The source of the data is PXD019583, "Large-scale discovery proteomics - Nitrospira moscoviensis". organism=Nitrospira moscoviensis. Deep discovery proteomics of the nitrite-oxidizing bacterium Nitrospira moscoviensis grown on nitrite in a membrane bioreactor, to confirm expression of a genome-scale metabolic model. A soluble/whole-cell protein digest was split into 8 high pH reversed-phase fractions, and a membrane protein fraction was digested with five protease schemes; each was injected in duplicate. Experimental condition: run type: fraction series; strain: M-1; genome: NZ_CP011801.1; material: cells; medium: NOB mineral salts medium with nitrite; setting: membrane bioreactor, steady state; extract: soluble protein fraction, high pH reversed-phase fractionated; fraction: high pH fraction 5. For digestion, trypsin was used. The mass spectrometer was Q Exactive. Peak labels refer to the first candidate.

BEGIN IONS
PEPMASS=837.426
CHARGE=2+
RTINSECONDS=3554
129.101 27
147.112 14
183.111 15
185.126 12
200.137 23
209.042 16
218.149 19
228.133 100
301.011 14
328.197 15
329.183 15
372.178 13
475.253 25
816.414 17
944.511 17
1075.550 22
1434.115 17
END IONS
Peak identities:
147.112 → y1
218.149 → y2
475.253 → y4
816.414 → y7
944.511 → y8
1075.550 → y9
228.133 → b2
129.101 → y1-H2O
328.197 → y3-H2O
329.183 → y3-NH3
200.137 → a2
Suggested sequence: LNLEEMKNNLEQAK, probability 99%
Elemental formula: C70H120N20O25S
Bond coverage: 7 of 13
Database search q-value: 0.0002
Source protein: Lipoprotein (NITMOv2_3178, A0A0K2GG27)
Position in protein: 144-157
Observed mass: 1672.837 Da
Order taken from the database: L1-N2, L3-E5, N8-L10, E11-Q12